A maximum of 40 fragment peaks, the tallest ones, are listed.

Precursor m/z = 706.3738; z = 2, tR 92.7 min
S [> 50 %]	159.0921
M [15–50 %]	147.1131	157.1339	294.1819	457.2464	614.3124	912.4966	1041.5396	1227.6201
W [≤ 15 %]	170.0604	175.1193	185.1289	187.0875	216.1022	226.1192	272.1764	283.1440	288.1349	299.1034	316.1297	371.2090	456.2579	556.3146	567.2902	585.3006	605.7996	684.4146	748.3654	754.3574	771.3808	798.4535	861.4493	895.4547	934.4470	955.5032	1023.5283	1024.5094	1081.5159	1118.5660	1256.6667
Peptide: ALWENNKVYFK [very strong]
Mods: none | Formula: C68H98N16O17 | Error: +2.5 ppm | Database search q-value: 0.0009 | Residues the ladder does not order: A1-L2
Peak annotations: 147.1131 = y1+; 294.1819 = y2+; 457.2464 = y3+; 556.3146 = y4+; 684.4146 = y5+; 798.4535 = y6+; 912.4966 = y7+; 1041.5396 = y8+; 1227.6201 = y9+; 614.3124 = y9++; 185.1289 = b2+; 371.2090 = b3+; 955.5032 = b8+; 1118.5660 = b9+; 1023.5283 = y8-H2O+; 1024.5094 = y8-NH3+; 605.7996 = y9-NH3++; 157.1339 = a2+; 288.1349 = WE-CO internal; 316.1297 = WE internal; 456.2579 = NNKV internal; 159.0921 = immonium W

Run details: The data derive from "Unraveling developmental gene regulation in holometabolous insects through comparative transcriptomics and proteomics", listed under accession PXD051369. The sample was prepared from Bombyx mori. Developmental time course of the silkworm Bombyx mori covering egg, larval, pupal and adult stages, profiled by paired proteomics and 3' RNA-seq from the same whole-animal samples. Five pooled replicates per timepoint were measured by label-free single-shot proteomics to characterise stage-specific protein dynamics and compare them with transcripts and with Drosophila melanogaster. Sample conditions: material: whole animal; time: pupa, day 3 post-pupation; stage: pupa. The proteins were cleaved with trypsin. The spectra come from Orbitrap Exploris 480, and fragmentation was by HCD.